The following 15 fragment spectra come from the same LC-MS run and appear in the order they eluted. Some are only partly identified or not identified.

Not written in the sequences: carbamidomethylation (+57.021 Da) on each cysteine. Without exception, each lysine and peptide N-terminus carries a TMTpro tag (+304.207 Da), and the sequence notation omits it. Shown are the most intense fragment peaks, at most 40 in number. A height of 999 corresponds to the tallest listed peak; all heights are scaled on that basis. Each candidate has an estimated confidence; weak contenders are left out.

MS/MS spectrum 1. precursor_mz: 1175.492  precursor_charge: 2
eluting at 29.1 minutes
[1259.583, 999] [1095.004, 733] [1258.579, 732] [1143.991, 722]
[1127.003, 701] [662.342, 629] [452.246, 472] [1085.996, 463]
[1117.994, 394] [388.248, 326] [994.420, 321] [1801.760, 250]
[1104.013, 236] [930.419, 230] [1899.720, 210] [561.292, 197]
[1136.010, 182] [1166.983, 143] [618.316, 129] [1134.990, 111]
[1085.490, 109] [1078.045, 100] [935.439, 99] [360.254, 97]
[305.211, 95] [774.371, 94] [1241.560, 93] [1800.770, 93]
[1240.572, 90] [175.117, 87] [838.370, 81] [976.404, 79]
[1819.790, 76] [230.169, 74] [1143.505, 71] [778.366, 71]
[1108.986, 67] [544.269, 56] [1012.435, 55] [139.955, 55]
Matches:
#1 M(ox)PCESS(ph)PPESADTPTSTR: 0.75
#2 M(ox)PCES(ph)SPPESADTPTSTR: 0.10
Same sequence; the site is what is uncertain.
Species: Homo sapiens
Explained peaks under the best match: 175.117 y1 | 305.211 tag ion | 452.246 b1 | 544.269 y5-NH3 | 561.292 y5 | 662.342 y6 | 774.371 b4-CH4SO | 838.370 b4 | 935.439 y9 | 994.420 b6-H3PO4 | 1166.983 parent-NH3++ | 1240.572 y12-H2O | 1241.560 y12-NH3 | 1258.579 y12 | 1259.583 y12 13C | 1800.770 y17-H3PO4

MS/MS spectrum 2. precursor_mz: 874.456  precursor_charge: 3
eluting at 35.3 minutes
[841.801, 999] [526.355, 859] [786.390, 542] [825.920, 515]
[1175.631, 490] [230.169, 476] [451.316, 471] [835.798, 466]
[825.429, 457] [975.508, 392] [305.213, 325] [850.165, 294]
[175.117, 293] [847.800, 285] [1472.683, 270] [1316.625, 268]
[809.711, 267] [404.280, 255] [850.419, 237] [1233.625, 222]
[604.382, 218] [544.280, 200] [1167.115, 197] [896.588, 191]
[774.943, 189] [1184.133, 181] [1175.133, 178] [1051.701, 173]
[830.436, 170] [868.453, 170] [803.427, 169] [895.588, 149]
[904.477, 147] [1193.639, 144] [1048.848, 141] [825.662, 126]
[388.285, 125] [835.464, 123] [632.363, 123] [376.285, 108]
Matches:
#1 VNNGNTAPEDSS(ph)PAKK: 0.90
#2 VNNGNTAPEDS(ph)SPAKK: 0.10
Same sequence; the site is what is uncertain.
Monoisotopic mass: 2620.3679 Da
Species: Homo sapiens
Explained peaks under the best match: 305.213 tag ion | 376.285 a1 | 404.280 b1 | 451.316 y1 | 526.355 y4++ | 604.382 y6-H3PO4++ | 632.363 b3 | 774.943 y9-H3PO4++ | 803.427 b5 | 841.801 parent-H3PO4+++ | 868.453 parent-H2O+++ | 904.477 b6 | 975.508 b7 | 1051.701 y4 | 1316.625 b10 | 1472.683 b12-H3PO4

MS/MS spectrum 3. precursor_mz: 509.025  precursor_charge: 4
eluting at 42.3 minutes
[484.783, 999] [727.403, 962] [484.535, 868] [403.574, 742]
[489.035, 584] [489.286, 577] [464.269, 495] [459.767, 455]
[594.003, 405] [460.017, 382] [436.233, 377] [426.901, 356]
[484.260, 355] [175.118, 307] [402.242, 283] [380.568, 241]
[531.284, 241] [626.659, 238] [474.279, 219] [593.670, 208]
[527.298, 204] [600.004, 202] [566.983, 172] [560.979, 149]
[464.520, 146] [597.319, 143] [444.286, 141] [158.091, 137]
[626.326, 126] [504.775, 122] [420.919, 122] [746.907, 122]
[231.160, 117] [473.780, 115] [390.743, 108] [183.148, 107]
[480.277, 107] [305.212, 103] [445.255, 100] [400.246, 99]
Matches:
#1 RPLAPSGRS(ph)PVEGLGR: 0.75
#2 RPLAPS(ph)GRSPVEGLGR: 0.15
Same sequence; the site is what is uncertain.
Species: Homo sapiens
Explained peaks under the best match: 158.091 y1-NH3 | 175.118 y1 | 231.160 b1++ | 305.212 tag ion | 380.568 b8+++ | 402.242 y4 | 436.233 b9+++ | 484.535 parent-H3PO4++++ | 484.783 parent-H3PO4++++ 13C | 531.284 y5 | 597.319 y12-H3PO4++ | 727.403 y7

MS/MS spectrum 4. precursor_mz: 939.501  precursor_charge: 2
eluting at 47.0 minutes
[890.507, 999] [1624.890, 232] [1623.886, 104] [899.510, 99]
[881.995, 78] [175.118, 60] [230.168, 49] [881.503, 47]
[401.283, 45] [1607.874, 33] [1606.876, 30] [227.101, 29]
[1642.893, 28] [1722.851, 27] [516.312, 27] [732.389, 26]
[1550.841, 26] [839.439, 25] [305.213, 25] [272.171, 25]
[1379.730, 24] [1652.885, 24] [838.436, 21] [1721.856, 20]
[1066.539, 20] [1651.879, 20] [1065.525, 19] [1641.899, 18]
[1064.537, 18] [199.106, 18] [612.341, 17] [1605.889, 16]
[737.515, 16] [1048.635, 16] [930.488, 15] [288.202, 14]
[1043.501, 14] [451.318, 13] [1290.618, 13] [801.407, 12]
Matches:
#1 KNQS(ph)SEDILR: 0.98
Monoisotopic mass: 1876.9905 Da
Explained peaks: 175.118 y1 | 288.202 y2 | 305.213 tag ion | 401.283 y3 | 516.312 y4 | 732.389 y6 | 737.515 b1 | 801.407 y7-H3PO4 | 890.507 parent-H3PO4++ | 930.488 parent-H2O++ | 1043.501 y9-H3PO4 | 1048.635 b4-H3PO4 | 1379.730 b7-H3PO4 | 1605.889 b9-H3PO4

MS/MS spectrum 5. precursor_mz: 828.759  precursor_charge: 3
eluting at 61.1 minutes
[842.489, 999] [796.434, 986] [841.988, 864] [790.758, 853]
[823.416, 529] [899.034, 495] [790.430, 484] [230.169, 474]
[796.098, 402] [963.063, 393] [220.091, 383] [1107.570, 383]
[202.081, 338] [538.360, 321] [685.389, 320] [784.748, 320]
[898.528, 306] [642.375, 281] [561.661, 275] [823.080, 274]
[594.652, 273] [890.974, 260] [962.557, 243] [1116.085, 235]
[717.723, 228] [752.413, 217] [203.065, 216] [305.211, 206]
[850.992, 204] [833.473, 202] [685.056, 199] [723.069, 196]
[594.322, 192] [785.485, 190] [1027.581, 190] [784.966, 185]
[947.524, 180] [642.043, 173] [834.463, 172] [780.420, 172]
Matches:
#1 RLKS(ph)STSFANIQENSN: 0.55
#2 RLKSSTS(ph)FANIQENSN: 0.20
#3 RLKSS(ph)TSFANIQENSN: 0.10
#4 RLKSST(ph)SFANIQENSN: 0.05
Same sequence; the site is what is uncertain.
Explained peaks under the best match: 202.081 y2-H2O | 203.065 y2-NH3 | 220.091 y2 | 538.360 b4-H3PO4++ | 784.966 b9-H3PO4++ | 796.098 parent-H3PO4+++ | 796.434 parent-H3PO4+++ 13C | 823.080 parent-NH3+++ | 823.416 parent-NH3+++ 13C | 841.988 b10-H3PO4++ | 842.489 b10-H3PO4++ 13C | 890.974 b10++ | 898.528 b11-H3PO4++ | 899.034 b11-H3PO4++ 13C | 947.524 b11++ | 962.557 b12-H3PO4++ | 963.063 b12-H3PO4++ 13C

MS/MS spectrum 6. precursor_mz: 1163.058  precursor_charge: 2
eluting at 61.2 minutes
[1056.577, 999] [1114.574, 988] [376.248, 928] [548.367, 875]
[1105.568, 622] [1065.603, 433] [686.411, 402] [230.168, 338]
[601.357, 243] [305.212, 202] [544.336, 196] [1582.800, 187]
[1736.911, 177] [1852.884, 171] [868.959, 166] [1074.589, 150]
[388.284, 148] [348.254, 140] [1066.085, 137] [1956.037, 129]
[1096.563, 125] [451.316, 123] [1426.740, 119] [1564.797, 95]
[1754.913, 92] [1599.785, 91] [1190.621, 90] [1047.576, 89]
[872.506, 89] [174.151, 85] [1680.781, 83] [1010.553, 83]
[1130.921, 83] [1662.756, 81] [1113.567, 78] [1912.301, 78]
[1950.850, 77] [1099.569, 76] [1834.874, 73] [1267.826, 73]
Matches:
#1 APAGPS(ph)LEETSVSS(ph)PK: 0.55
#2 APAGPSLEETS(ph)VSS(ph)PK: 0.10
#3 APAGPSLEET(ph)SVSS(ph)PK: 0.05
#4 APAGPS(ph)LEETSVS(ph)SPK: 0.05
#5 something else: 0.25
Same sequence; the site is what is uncertain.
Explained peaks under the best match: 305.212 tag ion | 348.254 a1 | 376.248 b1 | 451.316 y1 | 544.336 b3 | 548.367 y2 | 601.357 b4

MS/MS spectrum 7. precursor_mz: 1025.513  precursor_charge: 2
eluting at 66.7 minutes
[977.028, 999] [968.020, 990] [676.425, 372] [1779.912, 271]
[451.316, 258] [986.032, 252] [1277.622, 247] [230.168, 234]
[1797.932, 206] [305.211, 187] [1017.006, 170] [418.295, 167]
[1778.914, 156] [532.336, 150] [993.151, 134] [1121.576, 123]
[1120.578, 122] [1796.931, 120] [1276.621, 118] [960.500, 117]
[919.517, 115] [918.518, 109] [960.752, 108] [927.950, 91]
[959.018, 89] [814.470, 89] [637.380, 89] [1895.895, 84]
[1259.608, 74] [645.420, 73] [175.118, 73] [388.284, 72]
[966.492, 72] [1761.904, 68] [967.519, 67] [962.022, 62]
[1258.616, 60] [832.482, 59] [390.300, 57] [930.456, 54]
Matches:
#1 LNLGTDSDSS(ph)PQK: 0.90
#2 LNLGTDSDS(ph)SPQK: 0.10
Same sequence; the site is what is uncertain.
Monoisotopic mass: 2049.0277 Da
Species: Homo sapiens
Explained peaks under the best match: 305.211 tag ion | 390.300 a1 | 418.295 b1 | 451.316 y1 | 532.336 b2 | 645.420 b3 | 676.425 y3 | 832.482 y5-H3PO4 | 918.518 b6 | 919.517 b6 13C | 930.456 y5 | 1017.006 parent-NH3++ | 1120.578 b8 | 1121.576 b8 13C | 1276.621 b10-H3PO4

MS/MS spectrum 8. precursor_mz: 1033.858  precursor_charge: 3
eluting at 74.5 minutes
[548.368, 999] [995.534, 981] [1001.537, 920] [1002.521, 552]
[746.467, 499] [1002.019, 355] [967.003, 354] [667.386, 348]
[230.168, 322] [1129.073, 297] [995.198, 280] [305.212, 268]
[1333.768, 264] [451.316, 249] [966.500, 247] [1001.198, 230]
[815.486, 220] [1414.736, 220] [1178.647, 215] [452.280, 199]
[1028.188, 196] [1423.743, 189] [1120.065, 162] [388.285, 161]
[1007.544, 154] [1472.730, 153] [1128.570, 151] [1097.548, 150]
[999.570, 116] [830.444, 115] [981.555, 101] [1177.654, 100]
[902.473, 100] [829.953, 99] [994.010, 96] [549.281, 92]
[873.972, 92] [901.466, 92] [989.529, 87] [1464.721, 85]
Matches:
#1 FSGFSAKPNNSGEAPSS(ph)PTPK: 0.98
Monoisotopic mass: 3098.5896 Da
Species: Homo sapiens
Explained peaks: 305.212 tag ion | 451.316 y1 | 452.280 b1 | 548.368 y2 | 549.281 y7++ | 667.386 b7++ | 746.467 y4 | 815.486 y5-H3PO4 | 829.953 b10++ | 901.466 b6 | 902.473 b6 13C | 966.500 b13++ | 967.003 b13++ 13C | 999.570 y7-H3PO4 | 1001.198 parent-H3PO4+++ | 1002.019 b14++ | 1002.521 b14++ 13C | 1028.188 parent-NH3+++ | 1097.548 y7 | 1128.570 b17-H3PO4++ | 1129.073 b17-H3PO4++ 13C | 1333.768 b7

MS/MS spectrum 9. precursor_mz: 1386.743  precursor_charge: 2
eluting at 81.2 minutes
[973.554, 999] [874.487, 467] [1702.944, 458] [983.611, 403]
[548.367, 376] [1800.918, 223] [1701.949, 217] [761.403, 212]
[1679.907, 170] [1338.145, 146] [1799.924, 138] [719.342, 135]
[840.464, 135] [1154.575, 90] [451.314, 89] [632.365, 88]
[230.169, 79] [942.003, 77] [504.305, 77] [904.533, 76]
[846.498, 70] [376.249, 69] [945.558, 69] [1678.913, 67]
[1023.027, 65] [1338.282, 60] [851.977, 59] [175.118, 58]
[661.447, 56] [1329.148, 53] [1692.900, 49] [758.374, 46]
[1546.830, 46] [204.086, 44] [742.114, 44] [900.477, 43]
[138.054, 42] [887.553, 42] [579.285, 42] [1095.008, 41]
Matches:
#1 AQQELVPPQQQAS(ph)PPQLPK: 0.99
Monoisotopic mass: 2771.4868 Da
Species: Homo sapiens
Explained peaks: 376.249 b1 | 451.314 y1 | 504.305 b2 | 548.367 y2 | 579.285 int(PPQQQ) | 632.365 b3 | 661.447 y3 | 761.403 b4 | 846.498 a5 | 874.487 b5 | 945.558 a6 | 973.554 b6 | 983.611 y6 | 1701.949 y13-H3PO4 | 1799.924 y13 | 1800.918 y13 13C

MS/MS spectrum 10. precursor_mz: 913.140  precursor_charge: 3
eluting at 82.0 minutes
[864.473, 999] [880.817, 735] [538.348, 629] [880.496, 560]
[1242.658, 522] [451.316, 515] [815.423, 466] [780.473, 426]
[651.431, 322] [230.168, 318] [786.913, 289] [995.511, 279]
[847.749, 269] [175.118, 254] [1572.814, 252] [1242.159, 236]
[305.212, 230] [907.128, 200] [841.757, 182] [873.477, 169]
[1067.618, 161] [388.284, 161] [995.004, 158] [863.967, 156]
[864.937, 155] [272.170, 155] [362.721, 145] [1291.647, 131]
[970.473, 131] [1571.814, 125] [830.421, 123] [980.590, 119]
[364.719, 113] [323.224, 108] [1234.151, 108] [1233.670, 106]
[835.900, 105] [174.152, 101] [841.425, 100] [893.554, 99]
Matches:
#1 RT(ph)PSLSSLNSQDSSIEISK: 0.45
#2 RTPS(ph)LSSLNSQDSSIEISK: 0.30
#3 something else: 0.25
Same sequence; the site is what is uncertain.
Explained peaks under the best match: 305.212 tag ion | 364.719 b4-H3PO4++ | 451.316 y1 | 538.348 y2 | 651.431 y3 | 780.473 y4 | 786.913 b12-H3PO4++ | 830.421 b13-H3PO4++ | 835.900 b12++ | 893.554 y5 | 907.128 parent-H2O+++ | 970.473 b15-H2O++ | 980.590 y6 | 995.004 b16-H3PO4++ | 995.511 b16-H3PO4++ 13C | 1067.618 y7 | 1572.814 b12-H3PO4

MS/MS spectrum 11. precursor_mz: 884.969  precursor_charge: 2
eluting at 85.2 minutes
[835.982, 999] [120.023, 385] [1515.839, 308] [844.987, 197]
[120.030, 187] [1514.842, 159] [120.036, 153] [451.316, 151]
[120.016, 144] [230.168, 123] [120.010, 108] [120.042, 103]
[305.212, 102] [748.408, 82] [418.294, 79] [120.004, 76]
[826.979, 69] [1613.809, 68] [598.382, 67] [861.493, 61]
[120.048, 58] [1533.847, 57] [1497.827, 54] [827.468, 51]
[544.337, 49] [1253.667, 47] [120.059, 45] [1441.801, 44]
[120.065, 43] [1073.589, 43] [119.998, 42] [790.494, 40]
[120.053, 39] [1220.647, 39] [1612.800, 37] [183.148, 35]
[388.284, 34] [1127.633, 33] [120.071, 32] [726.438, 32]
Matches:
#1 LGS(ph)SSNLQFK: 0.95
Monoisotopic mass: 1767.9417 Da
Explained peaks: 305.212 tag ion | 418.294 b1 | 451.316 y1 | 544.337 b3-H3PO4 | 598.382 y2 | 726.438 y3 | 835.982 parent-H3PO4++ | 1073.589 b8-H3PO4 | 1127.633 y7 | 1220.647 b9-H3PO4 | 1253.667 y9-H3PO4

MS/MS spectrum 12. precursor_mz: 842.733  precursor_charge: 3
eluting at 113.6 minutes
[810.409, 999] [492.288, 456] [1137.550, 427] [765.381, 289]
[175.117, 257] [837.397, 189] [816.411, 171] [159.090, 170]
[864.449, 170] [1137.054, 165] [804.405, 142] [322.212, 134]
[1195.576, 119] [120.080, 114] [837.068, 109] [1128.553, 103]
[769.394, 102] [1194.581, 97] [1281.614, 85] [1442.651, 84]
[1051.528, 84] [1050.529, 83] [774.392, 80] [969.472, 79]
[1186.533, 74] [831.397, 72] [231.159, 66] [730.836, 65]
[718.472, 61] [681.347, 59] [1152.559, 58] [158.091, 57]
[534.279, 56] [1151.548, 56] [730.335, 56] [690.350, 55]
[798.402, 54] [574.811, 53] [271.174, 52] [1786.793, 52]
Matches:
#1 RLS(ph)GSSLCSGSWVSADGFLR: 0.85
#2 RLSGSS(ph)LCSGSWVSADGFLR: 0.05
#3 RLSGS(ph)SLCSGSWVSADGFLR: 0.05
Same sequence; the site is what is uncertain.
Monoisotopic mass: 2525.2059 Da
Species: Homo sapiens
Explained peaks under the best match: 120.080 imm F | 158.091 y1-NH3 | 159.090 imm W | 175.117 y1 | 231.159 b1++ | 271.174 y2-NH3 | 322.212 b3-H3PO4++ | 492.288 y4 | 534.279 b7-H2O++ | 765.381 y7 | 864.449 y8 | 1050.529 y9 | 1051.528 y9 13C | 1137.550 y10 | 1194.581 y11 | 1195.576 y11 13C | 1281.614 y12

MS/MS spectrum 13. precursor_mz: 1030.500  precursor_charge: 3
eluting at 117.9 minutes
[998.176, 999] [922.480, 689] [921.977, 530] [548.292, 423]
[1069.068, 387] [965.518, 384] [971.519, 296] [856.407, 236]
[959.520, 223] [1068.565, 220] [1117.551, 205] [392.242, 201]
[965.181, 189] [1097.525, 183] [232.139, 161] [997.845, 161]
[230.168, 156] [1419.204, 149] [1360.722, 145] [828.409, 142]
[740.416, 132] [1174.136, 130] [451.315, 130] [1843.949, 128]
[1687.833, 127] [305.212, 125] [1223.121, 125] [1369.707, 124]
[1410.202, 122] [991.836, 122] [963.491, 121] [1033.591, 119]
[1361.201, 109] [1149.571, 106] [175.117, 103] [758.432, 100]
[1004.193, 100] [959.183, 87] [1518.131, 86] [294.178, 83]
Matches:
#1 SSS(ph)PIPLT(ph)PSKEGSAVFAGFEGR: 0.75
#2 SS(ph)SPIPLT(ph)PSKEGSAVFAGFEGR: 0.10
Same sequence; the site is what is uncertain.
Species: Homo sapiens
Explained peaks under the best match: 175.117 y1 | 232.139 y2 | 305.212 tag ion | 392.242 b1 | 548.292 b3-H3PO4 | 758.432 b5-H3PO4 | 828.409 a5 | 856.407 b5 | 921.977 y15++ | 922.480 y15++ 13C | 963.491 y16-H3PO4++ | 997.845 parent-H3PO4+++ | 1068.565 y18-H3PO4++ | 1069.068 y18-H3PO4++ 13C | 1097.525 y11 | 1117.551 y18++ | 1149.571 b8-H3PO4

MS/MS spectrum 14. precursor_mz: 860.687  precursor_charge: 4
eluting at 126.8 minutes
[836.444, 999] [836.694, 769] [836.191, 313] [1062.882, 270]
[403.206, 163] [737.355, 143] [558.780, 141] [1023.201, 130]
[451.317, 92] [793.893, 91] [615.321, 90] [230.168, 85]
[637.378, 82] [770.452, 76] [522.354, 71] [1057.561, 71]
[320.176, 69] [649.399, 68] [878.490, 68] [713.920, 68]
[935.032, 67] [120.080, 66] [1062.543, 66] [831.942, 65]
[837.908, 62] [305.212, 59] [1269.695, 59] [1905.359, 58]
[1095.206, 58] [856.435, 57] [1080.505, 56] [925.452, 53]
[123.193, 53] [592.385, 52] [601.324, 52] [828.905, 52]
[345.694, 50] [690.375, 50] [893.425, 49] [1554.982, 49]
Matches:
#1 RNDDIS(ph)ELEDLSELEDLKDAK: 0.99
Monoisotopic mass: 3438.7589 Da
Species: Homo sapiens
Explained peaks: 305.212 tag ion | 345.694 b3++ | 403.206 b4++ | 451.317 y1 | 522.354 y2 | 558.780 b7-H3PO4++ | 615.321 b8-H3PO4++ | 637.378 y3 | 649.399 y6++ | 690.375 b3 | 713.920 y7++ | 737.355 b10-H3PO4++ | 770.452 y8++ | 793.893 b11-H3PO4++ | 836.191 parent-H3PO4++++ | 836.444 parent-H3PO4++++ 13C | 836.694 parent-H3PO4++++ 13C2 | 856.435 parent-NH3++++ | 878.490 y10++ | 935.032 y11++ | 1080.505 b16-H3PO4++

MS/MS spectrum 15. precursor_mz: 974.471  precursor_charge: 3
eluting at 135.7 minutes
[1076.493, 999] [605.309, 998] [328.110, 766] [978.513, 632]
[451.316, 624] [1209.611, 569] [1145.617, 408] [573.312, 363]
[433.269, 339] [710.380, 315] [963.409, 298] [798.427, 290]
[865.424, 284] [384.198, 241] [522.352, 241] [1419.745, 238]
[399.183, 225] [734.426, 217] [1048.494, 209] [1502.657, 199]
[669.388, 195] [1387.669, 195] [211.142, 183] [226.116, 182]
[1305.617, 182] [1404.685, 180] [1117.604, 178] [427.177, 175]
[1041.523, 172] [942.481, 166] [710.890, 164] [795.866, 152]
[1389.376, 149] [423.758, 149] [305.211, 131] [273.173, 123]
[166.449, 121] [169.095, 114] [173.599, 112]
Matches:
#1 QSS(ph)FEIPDDVPLPAGWEM(ox)AK: 0.50
#2 QS(ph)SFEIPDDVPLPAGWEM(ox)AK: 0.45
Same sequence; the site is what is uncertain.
Explained peaks under the best match: 169.095 int(PA) | 211.142 int(IP) | 226.116 int(PAG) | 305.211 tag ion | 328.110 int(PDD) | 427.177 int(PDDV) | 433.269 b1 | 451.316 y1 | 522.352 y2 | 573.312 y8-CH4SO++ | 605.309 y8++ | 669.388 y3 | 710.380 y10++ | 734.426 y4-CH4SO | 798.427 y4 | 865.424 b5-H3PO4 | 963.409 b5 | 978.513 b6-H3PO4 | 1041.523 y6 | 1048.494 a6 | 1076.493 b6 | 1145.617 y8-CH4SO | 1209.611 y8 | 1305.617 b9-H3PO4 | 1404.685 b10-H3PO4 | 1419.745 y10 | 1502.657 b10

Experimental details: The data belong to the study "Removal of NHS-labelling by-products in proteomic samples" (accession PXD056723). The study covers Homo sapiens and Bos taurus. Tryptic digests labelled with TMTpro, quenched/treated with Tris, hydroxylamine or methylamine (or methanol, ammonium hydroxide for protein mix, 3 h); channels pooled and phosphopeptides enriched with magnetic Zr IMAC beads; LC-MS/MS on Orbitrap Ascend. Conditions of this sample: strain: Expi293; material: cell line tryptic peptides; treatment: pooled quench conditions; extract: phosphopeptide enriched (Zr IMAC); pooled channels: Tris, hydroxylamine, methylamine quench. Cleavage enzyme: trypsin. MS/MS on Orbitrap Ascend, fragmentation by HCD.